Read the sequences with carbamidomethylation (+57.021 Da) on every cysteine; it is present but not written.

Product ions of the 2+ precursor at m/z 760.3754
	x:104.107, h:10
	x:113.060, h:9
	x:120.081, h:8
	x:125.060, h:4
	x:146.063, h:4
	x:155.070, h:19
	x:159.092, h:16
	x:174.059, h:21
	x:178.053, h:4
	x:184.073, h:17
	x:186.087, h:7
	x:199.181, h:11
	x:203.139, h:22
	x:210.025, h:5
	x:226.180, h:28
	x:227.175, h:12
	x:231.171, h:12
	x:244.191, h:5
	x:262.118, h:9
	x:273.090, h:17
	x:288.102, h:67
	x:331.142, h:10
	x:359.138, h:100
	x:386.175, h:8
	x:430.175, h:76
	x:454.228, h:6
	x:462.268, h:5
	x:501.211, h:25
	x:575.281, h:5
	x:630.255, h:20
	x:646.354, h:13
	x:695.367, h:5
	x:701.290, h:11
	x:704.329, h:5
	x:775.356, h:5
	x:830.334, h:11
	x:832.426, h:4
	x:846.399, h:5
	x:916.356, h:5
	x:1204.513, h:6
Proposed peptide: [Acetyl]-MNAAAEAEFNILLA (99%)
Chemical formula: C67H106N16O22S
Calculated mass: 1518.7388 Da
Error: -1.7 ppm
Intensity explained: 65%
Protein: Nicotinamide phosphoribosyltransferase (Nampt, Q99KQ4)
Location: 1-14
Neutral mass: 1518.736 Da
Peak identities: 203.139 [y_2]; 174.059 [b_1]; 288.102 [b_2]; 359.138 [b_3]; 430.175 [b_4]; 501.211 [b_5]; 630.255 [b_6]; 701.290 [b_7]; 830.334 [b_8]; 146.063 [a_1]; 331.142 [a_3]; 186.087 [internal-NA]; 199.181 [internal-IL-CO]; 227.175 [internal-IL]; 262.118 [internal-FN]; 120.081 [imm. F]

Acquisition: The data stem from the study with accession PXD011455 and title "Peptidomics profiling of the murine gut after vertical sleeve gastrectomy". Organism of origin: Mus musculus. Which protease was used? None; the peptides were measured undigested. Instrument for these spectra: Q Exactive.